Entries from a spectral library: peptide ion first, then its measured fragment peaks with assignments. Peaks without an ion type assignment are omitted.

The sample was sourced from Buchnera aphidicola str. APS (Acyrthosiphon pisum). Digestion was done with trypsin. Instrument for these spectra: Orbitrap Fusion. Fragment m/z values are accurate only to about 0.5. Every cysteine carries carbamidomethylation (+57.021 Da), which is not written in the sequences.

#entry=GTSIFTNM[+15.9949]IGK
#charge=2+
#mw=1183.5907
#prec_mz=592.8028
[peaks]
[120.1,46.6] = F immonium;[129.1,79.2] = y1-H2O;[131.1,16.2] = a2;[147.2,31.7] = y1;[204.2,41.3] = y2;
[228.1,46.9] = b3-H2O;[299.2,22.1] = y3-H2O;[464.3,16.4] = y4;[470.4,14.6] = y8++;[578.3,24.5] = y5;
[679.4,43.7] = y6;[680.4,17.4] = y6 iso1;[826.5,100.0] = y7;[827.5,15.3] = y7 iso1;[939.7,14.5] = y8
//
Probability correct: 99%